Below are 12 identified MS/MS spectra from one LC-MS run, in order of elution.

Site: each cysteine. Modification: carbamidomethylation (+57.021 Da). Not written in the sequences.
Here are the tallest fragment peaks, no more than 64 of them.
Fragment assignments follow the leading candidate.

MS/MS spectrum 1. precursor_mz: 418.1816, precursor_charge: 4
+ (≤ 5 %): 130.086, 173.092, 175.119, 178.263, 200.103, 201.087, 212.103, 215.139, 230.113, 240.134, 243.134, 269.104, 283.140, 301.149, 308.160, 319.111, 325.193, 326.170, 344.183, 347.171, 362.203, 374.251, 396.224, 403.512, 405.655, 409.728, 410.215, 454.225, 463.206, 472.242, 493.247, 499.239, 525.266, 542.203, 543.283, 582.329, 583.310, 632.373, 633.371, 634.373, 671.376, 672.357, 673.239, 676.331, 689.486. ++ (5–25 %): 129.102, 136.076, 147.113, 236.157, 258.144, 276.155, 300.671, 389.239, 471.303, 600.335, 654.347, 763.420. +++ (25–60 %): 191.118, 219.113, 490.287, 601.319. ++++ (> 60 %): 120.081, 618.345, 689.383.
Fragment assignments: 147.113 y1 +K, 362.203 y3 +NT, 493.247 y4 +M, 499.239 y8^2+, 542.203 b5, 673.239 b6 +M, 405.655 b7^2+ +H, 129.102 y1-18, 130.086 y1-17, 173.092 y3-17^2+
Peptide call: HGSMEMHMVHMNTK (fairly confident)
Probably mixed in: FAQTLEK (2+), giving 219.113 b2, 276.155 y2, 347.171 b3, 389.239 y3, 490.287 y4, 618.345 y5, 689.383 y6

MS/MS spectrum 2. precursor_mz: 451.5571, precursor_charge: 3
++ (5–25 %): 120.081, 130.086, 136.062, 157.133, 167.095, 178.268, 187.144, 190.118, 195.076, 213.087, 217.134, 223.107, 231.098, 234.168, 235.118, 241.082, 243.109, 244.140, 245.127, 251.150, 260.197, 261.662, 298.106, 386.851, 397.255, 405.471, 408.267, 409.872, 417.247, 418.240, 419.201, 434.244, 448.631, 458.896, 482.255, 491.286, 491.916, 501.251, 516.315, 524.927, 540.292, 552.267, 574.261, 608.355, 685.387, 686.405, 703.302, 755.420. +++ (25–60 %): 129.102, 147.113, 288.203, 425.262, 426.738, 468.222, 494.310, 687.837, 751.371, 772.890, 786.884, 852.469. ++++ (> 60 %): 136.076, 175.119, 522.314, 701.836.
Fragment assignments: 147.113 y1 +K, 260.197 y2 +L, 397.255 y3 +H, 494.310 y4 +P, 608.355 y5 +N, 755.420 y6 +F, 852.469 y7 +P, 426.738 y7^2+, 129.102 y1-18, 130.086 y1-17, 482.255 y8-17^2+, 241.082 b2-18, 298.106 b3-18, 231.098 a2, 120.081 immonium F
Peptide call: EEGGQPFNPHLK (confident)

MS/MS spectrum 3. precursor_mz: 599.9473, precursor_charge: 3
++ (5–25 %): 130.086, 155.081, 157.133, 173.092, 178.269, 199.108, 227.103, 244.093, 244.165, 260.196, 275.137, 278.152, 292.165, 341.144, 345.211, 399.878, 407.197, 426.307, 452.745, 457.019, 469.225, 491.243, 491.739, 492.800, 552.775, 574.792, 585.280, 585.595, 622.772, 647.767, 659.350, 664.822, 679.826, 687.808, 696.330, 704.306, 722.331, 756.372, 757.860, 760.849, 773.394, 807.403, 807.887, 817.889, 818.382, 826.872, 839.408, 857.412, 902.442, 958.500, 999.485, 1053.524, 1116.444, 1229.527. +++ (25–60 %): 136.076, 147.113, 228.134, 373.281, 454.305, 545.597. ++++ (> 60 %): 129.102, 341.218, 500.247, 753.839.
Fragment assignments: 147.113 y1 +K, 278.152 y2 +M, 452.745 y7^2+, 574.792 y9^2+ +DE, 696.330 y11^2+ +QD, 753.839 y12^2+ +D, 817.889 y13^2+ +K, 545.597 y13^3+, 292.165 b2 +YK, 407.197 b3 +D, 647.767 b10^2+, 704.306 b11^2+ +L, 760.849 b12^2+ +I, 129.102 y1-18, 130.086 y1-17, 687.808 y11-17^2+, 275.137 b2-17, 136.076 immonium Y
Peptide call: YKDQDDEDRELIMK (confident)
Probably mixed in: EAPENWQTPK (2+), giving 244.165 y2, 659.350 y5, 773.394 y6, 902.442 y7, 999.485 y8

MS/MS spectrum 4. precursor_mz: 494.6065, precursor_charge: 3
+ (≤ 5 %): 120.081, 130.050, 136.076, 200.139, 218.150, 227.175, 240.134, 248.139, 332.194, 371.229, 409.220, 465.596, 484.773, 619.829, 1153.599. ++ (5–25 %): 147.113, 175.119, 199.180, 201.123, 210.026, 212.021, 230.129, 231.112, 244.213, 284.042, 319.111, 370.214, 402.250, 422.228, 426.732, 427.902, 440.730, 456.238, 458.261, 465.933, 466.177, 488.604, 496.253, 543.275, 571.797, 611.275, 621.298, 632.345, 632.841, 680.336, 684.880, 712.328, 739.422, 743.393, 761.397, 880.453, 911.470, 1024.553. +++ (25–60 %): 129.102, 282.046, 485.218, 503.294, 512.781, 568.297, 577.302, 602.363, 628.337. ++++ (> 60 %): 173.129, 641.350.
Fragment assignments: 175.119 y1 +R, 402.250 y3 +NL, 503.294 y4 +T, 602.363 y5 +V, 739.422 y6 +H, 370.214 y6^2+, 911.470 y8 +GD, 456.238 y8^2+, 1024.553 y9 +L, 512.781 y9^2+, 1153.599 y10 +E, 577.302 y10^2+, 641.350 y11^2+ +K, 427.902 y11^3+, 465.596 y12^3+ +I, 201.123 b2 +SI, 458.261 b4 +KE, 743.393 b7 +LGD, 880.453 b8 +H, 440.730 b8^2+, 568.297 y10-18^2+, 632.345 y11-18^2+, 632.841 y11-17^2+, 173.129 a2, 488.604 precursor-18^3+, 371.229 int IKE, 465.933 y12^3+ iso1
Peptide call: SIKELGDHVTNLR (confident)
Probably mixed in: QFTDSSFR (2+), giving 409.220 y3, 496.253 y4, 611.275 y5, 712.328 y6

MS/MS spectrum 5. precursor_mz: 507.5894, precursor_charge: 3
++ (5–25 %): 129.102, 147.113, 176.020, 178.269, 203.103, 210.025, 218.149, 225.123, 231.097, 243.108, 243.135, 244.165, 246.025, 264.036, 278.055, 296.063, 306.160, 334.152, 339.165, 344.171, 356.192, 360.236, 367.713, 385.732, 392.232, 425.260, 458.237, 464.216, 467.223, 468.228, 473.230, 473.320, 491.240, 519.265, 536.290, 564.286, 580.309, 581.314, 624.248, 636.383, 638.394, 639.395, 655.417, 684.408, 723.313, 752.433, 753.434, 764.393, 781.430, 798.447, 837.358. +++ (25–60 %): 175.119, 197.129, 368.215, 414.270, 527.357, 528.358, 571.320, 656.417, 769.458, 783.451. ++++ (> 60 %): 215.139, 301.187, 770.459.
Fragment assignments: 147.113 y1 +K, 218.149 y2 +A, 464.216 y4 +MD, 624.248 y5 +C, 723.313 y6 +V, 837.358 y7 +N, 458.237 b4, 571.320 b5 +L, 684.408 b6 +L, 798.447 b7 +N, 129.102 y1-18, 781.430 b7-17
Peptide call: ARTELLNVCMDAK (fairly confident)
Probably mixed in: ELNQLLGPK (2+), giving 243.135 b2, 244.165 y2, 301.187 y3, 414.270 y4, 527.357 y5, 655.417 y6, 769.458 y7

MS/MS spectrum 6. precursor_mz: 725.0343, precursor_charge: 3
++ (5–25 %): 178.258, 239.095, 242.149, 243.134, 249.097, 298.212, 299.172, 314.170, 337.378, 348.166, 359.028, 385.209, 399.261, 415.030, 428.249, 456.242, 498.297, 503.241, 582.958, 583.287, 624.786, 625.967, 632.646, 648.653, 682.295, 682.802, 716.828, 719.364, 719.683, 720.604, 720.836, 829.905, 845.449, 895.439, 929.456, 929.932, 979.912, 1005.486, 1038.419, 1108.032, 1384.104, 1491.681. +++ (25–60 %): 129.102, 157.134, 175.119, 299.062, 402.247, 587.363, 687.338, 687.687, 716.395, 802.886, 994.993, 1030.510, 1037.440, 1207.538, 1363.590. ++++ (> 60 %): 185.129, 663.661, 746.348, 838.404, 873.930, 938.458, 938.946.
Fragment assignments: 175.119 y1 +R, 402.247 y4 +GGI, 587.363 y6 +GK, 716.395 y7 +E, 845.449 y8 +E, 1005.486 y9 +C, 503.241 y9^2+, 624.786 y11^2+ +NE, 1363.590 y12 +D, 682.295 y12^2+, 1491.681 y13 +K, 746.348 y13^2+, 802.886 y14^2+ +I, 838.404 y15^2+ +A, 873.930 y16^2+ +A, 938.458 y17^2+ +E, 625.967 y17^3+, 994.993 y18^2+ +L, 663.661 y18^3+, 1030.510 y19^2+ +A, 687.338 y19^3+, 185.129 b2 +LA, 298.212 b3 +L, 498.297 b5 +EA, 829.905 y15-17^2+, 929.456 y17-18^2+, 929.932 y17-17^2+, 720.836 b13-17^2+, 157.134 a2, 719.364 precursor-17^3+, 243.134 int LE, 314.170 int ALE, 385.209 int ALEA, 428.249 int AIKD, 682.802 y12^2+ iso1
Peptide call: LALEAAIKDNECEEGKGGIR (confident)

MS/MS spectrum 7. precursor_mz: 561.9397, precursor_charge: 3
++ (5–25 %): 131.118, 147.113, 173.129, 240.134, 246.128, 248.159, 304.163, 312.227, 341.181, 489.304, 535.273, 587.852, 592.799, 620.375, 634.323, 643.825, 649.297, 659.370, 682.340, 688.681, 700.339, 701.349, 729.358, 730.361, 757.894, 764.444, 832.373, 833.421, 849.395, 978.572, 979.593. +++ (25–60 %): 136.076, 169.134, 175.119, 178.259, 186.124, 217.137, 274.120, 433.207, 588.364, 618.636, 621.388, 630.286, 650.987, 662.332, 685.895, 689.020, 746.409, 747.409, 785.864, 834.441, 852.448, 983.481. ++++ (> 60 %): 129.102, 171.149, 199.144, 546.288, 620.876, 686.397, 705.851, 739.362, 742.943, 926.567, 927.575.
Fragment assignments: 147.113 y1 +K, 535.273 y5, 682.340 y6 +F, 739.362 y7 +G, 852.448 y8 +I, 983.481 y9 +M, 662.332 y12^2+ +PDK, 705.851 y13^2+ +S, 785.864 y14^2+ +C, 274.120 b2 +IC, 832.373 b7, 129.102 y1-18, 834.441 y8-18, 246.128 a2, 341.181 int PDK
Peptide call: ICSPDKMIGFSETAK (confident)

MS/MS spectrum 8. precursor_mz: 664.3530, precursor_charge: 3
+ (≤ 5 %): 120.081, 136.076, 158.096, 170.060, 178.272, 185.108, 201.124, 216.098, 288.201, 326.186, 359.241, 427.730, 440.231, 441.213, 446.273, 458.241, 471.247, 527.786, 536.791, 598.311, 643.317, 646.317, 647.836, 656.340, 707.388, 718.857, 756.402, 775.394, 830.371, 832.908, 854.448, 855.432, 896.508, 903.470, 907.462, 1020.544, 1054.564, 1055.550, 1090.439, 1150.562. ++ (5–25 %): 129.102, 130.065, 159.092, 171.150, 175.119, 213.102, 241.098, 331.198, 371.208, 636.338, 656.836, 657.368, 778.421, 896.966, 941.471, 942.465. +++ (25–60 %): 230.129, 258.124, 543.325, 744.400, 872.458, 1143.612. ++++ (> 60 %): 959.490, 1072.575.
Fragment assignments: 175.119 y1 +R, 707.388 y5, 778.421 y6 +A, 907.462 y7 +E, 1020.544 y8 +L, 718.857 y12^2+, 775.394 y13^2+ +L, 832.908 y14^2+ +D, 896.966 y15^2+ +K, 598.311 b11-18^2+, 171.150 a2, 120.081 immonium F
Peptide call: VVKDLSAEELEAFQKER (fairly confident)
Probably mixed in: WALSQSNPSALR (2+), giving 258.124 b2, 288.201 y2, 359.241 y3, 371.208 b3, 446.273 y4, 458.241 b4, 543.325 y5, 657.368 y6, 744.400 y7, 872.458 y8, 959.490 y9, 1072.575 y10, 1143.612 y11

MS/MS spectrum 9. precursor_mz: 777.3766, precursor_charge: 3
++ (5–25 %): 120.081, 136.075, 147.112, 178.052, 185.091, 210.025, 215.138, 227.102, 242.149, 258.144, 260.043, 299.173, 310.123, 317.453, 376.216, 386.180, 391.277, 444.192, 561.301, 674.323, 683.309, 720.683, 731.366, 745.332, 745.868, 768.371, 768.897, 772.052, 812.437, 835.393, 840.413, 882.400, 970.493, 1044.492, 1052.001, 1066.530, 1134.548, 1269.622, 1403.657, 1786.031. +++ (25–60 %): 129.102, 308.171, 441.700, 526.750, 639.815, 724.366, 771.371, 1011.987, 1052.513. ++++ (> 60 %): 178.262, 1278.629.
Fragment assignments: 147.112 y1 +K, 376.216 y3 +TQ, 561.301 y5 +GQ, 724.366 y6 +Y, 1278.629 y11, 639.815 y11^2+, 745.868 y13^2+ +PD, 1011.987 y17^2+, 308.171 b3 +VAH, 840.413 b7, 1052.513 b9 +PD, 526.750 b9^2+, 683.309 b12^2+ +PES, 129.102 y1-18, 258.144 y2-17, 835.393 y7-17, 771.371 precursor-18^3+, 227.102 int PE, 242.149 int LQ, 386.180 int HFT, 120.081 immonium F, 136.075 immonium Y
Peptide call: VAHFTFHPDPESLQYGQTQK (fairly confident)

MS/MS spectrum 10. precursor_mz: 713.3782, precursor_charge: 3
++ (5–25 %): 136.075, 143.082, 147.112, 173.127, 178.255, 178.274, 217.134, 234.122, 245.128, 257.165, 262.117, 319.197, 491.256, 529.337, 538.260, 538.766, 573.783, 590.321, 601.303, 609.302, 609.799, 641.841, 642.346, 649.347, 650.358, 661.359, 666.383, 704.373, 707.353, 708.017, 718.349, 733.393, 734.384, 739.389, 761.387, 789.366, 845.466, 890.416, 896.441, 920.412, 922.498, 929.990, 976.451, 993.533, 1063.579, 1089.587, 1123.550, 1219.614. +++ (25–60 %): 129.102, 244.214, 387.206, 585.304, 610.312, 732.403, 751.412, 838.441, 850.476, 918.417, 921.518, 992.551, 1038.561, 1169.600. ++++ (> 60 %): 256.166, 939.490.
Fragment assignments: 650.358 y5, 751.412 y6 +T, 850.476 y7 +V, 921.518 y8 +A, 992.551 y9 +A, 1063.579 y10 +A, 739.389 y14^2+, 262.117 b2 +NF, 976.451 b9, 538.260 b10^2+ +V, 573.783 b11^2+ +A, 609.302 b12^2+ +A, 733.393 y6-18, 734.384 y6-17, 929.990 y18-18^2+, 234.122 a2, 136.075 immonium Y, 538.766 b10^2+ iso1, 609.799 b12^2+ iso1
Peptide call: NFAEKAPSMVAAAVTYSKPR (fairly confident)

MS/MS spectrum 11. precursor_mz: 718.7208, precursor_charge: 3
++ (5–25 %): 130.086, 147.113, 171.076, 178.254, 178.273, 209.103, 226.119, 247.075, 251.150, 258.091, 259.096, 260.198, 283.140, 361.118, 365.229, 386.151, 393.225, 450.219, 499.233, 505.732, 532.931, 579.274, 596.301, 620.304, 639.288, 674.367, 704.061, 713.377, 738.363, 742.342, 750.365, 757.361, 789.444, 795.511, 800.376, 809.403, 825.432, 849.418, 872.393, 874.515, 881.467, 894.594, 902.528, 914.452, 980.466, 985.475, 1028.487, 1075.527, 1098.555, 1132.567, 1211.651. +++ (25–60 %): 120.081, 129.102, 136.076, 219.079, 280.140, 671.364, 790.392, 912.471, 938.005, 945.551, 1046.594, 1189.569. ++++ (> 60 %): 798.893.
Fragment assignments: 147.113 y1 +K, 260.198 y2 +I, 874.515 y8, 945.551 y9 +A, 1046.594 y10 +T, 881.467 y17^2+, 938.005 y18^2+ +L, 671.364 y19^3+ +H, 280.140 b3 +AAH, 393.225 b4 +L, 639.288 b6 +MD, 738.363 b7 +V, 809.403 b8 +A, 980.466 b10 +GN, 790.392 b16^2+, 129.102 y1-18, 130.086 y1-17, 596.301 b12-18^2+, 365.229 a4
Peptide call: AAHLMDVAGNKTAALDIAMIK (confident)
Probably mixed in: DMGGYSTTTDFIK (2+), giving 247.075 b2, 361.118 b4, 825.432 y7, 912.471 y8, 1075.527 y9, 1189.569 y11

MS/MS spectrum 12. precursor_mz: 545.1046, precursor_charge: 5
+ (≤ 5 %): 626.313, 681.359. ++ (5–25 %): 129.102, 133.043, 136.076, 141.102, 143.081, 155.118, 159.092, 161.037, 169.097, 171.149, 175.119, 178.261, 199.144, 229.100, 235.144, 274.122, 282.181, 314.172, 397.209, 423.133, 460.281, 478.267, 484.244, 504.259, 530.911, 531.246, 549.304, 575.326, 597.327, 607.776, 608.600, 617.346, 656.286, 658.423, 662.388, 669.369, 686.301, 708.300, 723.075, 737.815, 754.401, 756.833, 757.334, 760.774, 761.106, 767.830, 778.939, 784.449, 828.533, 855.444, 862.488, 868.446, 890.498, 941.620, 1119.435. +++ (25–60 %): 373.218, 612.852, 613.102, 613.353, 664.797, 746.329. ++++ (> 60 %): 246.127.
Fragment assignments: 175.119 y1 +R, 658.423 y5, 828.533 y7 +GI, 941.620 y8 +I, 862.488 y15^2+, 575.326 y15^3+, 723.075 y19^3+, 760.774 y20^3+ +L, 784.449 y21^3+ +A, 274.122 b2 +CI, 133.043 a1, 246.127 a2, 282.181 int IPA, 397.209 int PALD, 484.244 int PALDS, 597.327 int PALDSL, 761.106 y20^3+ iso1
Peptide call: CIPALDSLKPANEDQKIGIEIIKR (fairly confident)
Probably mixed in: VVDLLAPYAK (2+), giving 199.144 b2, 314.172 b3, 478.267 y4, 549.304 y5, 662.388 y6, 890.498 y8

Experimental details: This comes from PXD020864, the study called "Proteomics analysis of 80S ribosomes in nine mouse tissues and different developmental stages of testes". The sample material stems from Mus musculus. Cleavage enzyme: trypsin. Peptides were fragmented with HCD and the spectra were recorded on Orbitrap Fusion Lumos.